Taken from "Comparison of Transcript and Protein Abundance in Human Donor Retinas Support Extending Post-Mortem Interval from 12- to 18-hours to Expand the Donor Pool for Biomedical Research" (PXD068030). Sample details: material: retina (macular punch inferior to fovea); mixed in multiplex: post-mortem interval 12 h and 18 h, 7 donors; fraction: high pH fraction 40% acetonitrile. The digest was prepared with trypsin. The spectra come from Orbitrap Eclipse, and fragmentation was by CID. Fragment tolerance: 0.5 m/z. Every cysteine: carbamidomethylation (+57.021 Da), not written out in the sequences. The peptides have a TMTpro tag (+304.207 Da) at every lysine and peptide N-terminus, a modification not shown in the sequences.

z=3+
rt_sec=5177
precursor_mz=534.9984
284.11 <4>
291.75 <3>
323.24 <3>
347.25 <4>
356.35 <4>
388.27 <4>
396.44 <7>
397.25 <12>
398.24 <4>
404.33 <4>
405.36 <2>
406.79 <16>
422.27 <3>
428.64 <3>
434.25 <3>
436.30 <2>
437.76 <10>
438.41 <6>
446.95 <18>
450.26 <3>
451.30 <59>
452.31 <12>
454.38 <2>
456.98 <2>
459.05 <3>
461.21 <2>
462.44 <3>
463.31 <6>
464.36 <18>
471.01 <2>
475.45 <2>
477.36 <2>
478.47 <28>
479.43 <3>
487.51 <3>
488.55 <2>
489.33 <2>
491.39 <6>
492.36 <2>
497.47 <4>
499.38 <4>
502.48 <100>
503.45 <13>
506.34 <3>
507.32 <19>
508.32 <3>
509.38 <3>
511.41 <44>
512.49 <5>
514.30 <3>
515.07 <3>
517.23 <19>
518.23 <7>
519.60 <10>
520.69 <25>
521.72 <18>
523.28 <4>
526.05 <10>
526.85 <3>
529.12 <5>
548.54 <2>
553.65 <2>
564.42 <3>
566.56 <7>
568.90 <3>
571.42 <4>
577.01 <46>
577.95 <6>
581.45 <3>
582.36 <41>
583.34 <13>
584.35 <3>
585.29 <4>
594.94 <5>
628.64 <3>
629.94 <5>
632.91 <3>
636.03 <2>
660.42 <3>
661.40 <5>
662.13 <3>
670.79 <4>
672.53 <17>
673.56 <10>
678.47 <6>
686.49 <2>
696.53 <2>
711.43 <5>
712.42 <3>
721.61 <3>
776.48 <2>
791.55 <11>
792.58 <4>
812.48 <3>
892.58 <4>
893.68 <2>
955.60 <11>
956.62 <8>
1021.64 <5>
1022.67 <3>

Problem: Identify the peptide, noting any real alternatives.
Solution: ILFITEMK
Posterior probability: 98%

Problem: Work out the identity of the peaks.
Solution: 406.79 (y4++); 437.76 (b5-H2O++); 446.95 (b5++); 451.30 (y1); 452.31 (y1 M+1); 502.48 (b6-H2O++); 511.41 (b6++); 577.01 (b7++); 582.36 (y2); 583.34 (y2 M+1); 678.47 (b3); 711.43 (y3); 712.42 (y3 M+1); 791.55 (b4); 792.58 (b4 M+1); 812.48 (y4); 892.58 (b5); 893.68 (b5 M+1); 1021.64 (b6); 1022.67 (b6 M+1)

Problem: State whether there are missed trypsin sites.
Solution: Count: 0.